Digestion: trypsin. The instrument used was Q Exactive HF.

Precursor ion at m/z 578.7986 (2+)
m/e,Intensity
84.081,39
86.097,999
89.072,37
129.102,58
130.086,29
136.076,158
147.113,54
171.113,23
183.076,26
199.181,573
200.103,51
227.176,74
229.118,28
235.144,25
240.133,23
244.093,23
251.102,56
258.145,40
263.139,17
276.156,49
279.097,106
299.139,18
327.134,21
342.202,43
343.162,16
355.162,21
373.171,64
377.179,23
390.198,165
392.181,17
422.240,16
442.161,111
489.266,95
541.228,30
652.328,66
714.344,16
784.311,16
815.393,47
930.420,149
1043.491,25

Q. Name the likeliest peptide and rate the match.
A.
1. LIDYYVNEK	0.99

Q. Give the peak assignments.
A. 84.08 is imm. K-NH3, 86.10 is imm. L/I, 129.10 is y1-H2O, 130.09 is y1-NH3, 136.08 is imm. Y, 147.11 is y1, 199.18 is a2, 227.18 is b2, 229.12 is ID internal, 235.14 is YV-CO internal, 244.09 is NE internal, 251.10 is DY-CO internal, 258.15 is y2-H2O, 263.14 is YV internal, 276.16 is y2, 279.10 is DY internal, 299.14 is YY-CO internal, 327.13 is YY internal, 342.20 is b3, 343.16 is VNE internal, 373.17 is y3-NH3, 377.18 is YVN internal, 390.20 is y3, 392.18 is IDY internal, 442.16 is DYY internal, 489.27 is y4, 541.23 is DYYV internal, 652.33 is y5, 815.39 is y6, 930.42 is y7

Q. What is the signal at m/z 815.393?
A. That's y6 at m/z 815.393, in other words the last 6 residues (YYVNEK), charge 1+.

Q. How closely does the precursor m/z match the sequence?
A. That is an error of +1.3 ppm, since the calculated m/z is 578.7979.

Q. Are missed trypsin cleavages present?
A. Missed cleavages: none.